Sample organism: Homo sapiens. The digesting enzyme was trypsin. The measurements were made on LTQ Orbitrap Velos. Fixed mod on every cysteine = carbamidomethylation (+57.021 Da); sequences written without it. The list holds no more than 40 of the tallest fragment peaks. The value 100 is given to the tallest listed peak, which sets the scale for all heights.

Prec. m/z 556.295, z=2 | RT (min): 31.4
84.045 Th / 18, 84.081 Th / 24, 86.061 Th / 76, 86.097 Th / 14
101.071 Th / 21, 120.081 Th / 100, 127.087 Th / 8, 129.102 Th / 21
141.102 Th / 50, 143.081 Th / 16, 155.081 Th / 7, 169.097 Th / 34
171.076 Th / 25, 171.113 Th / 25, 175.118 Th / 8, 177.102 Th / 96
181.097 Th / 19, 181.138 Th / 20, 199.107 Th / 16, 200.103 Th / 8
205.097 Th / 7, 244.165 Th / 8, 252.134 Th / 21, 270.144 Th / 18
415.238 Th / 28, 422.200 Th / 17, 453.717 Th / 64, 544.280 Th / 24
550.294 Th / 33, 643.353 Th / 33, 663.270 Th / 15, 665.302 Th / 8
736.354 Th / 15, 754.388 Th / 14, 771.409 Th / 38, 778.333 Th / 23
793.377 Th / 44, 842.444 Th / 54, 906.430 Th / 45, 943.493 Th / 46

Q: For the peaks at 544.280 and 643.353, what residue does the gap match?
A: The distance between the peaks is 99.073, which fits the residue mass of valine (V), 99.068.

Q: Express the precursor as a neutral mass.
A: 1110.575 Da, calculated as (m/z − 1.00728) × 2.

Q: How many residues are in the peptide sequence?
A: Residues: 10.

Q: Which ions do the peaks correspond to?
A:
84.045	E-H2O immonium
101.071	Q immonium
120.081	F immonium
141.102	a2
169.097	b2
171.113	int(PT-CO)
181.097	int(PT-H2O)
181.138	y1
199.107	int(PT)
200.103	int(AQ)
252.134	b3-H2O
270.144	b3
415.238	y3
544.280	y4
550.294	b6-H2O
643.353	y5
754.388	y6-NH3
771.409	y6
842.444	y7
943.493	y8

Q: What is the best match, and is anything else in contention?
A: APTAQVESFR[Label:13C(6)] (99%)

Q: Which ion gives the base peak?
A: The signal at m/z 120.081 is annotated F immonium: the immonium ion of phenylalanine.

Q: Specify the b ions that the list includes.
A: b2 and b3.

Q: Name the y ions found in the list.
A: y1, y3, y4, y5, y6, y7 and y8.

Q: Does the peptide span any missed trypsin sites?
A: None were missed.